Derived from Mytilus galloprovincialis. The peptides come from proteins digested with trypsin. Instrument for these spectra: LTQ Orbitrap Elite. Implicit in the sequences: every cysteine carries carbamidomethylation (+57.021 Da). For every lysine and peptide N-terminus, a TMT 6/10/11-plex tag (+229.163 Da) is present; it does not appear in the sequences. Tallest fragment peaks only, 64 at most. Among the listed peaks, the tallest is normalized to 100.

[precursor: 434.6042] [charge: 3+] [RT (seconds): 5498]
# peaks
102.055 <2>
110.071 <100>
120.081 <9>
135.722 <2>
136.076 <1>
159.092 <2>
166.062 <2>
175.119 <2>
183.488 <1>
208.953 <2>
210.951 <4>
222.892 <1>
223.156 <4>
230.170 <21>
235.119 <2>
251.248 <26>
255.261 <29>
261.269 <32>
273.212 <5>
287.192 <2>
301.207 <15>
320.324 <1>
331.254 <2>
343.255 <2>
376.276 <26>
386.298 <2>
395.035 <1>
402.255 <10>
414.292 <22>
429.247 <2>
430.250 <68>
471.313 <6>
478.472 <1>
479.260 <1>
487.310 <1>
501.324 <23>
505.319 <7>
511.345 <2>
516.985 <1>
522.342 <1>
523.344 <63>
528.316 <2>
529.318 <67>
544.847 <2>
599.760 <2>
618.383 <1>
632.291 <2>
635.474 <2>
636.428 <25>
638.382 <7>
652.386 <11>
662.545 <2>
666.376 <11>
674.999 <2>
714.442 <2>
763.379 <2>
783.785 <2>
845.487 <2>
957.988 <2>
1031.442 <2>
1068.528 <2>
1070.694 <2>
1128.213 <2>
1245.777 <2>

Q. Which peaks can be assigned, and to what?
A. 102.055 imm E, 110.071 imm H, 120.081 imm F, 230.170 whole tag, 273.212 a1, 301.207 b1, 376.276 y1, 402.255 a2, 430.250 b2, 479.260 int EVHI, 501.324 a3, 523.344 y2, 529.318 b3, 636.428 y3, 638.382 a4, 666.376 b4

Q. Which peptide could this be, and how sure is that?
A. AEVHIFK
Confidence: 98%